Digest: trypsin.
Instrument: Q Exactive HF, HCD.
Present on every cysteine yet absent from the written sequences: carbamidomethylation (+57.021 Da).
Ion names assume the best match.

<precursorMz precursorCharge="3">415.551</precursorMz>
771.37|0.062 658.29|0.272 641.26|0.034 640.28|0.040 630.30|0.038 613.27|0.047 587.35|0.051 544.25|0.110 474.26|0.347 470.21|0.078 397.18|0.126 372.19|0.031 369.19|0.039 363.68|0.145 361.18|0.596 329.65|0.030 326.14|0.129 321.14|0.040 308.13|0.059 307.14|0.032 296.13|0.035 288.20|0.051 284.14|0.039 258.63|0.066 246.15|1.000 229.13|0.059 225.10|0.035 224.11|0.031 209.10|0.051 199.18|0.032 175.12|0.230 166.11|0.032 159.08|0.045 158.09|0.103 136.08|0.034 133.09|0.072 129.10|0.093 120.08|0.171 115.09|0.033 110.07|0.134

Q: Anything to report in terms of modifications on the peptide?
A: Negative.

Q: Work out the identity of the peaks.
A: 110.07 is Imm-H, 120.08 is Imm-F, 158.09 is y1-NH3, 175.12 is y1, 209.10 is internal-HA, 225.10 is internal-SH, 229.13 is y2-NH3, 246.15 is y2, 296.13 is internal-SHA, 308.13 is b3-H2O, 321.14 is b6-NH3^2, 326.14 is b3, 329.65 is b6^2, 361.18 is y3, 369.19 is a4, 397.18 is b4, 470.21 is internal-HAFN, 474.26 is y4, 544.25 is b5, 587.35 is y5, 630.30 is a6, 640.28 is b6-H2O, 641.26 is b6-NH3, 658.29 is b6, 771.37 is b7

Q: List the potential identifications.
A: TSHAFNILDAR [99%]

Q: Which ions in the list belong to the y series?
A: y1, y2, y3, y4 and y5.

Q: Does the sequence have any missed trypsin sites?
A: There are none.

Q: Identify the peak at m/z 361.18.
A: The peak at m/z 361.18 comes from y3, that is, the last 3 residues (DAR), charge 1+.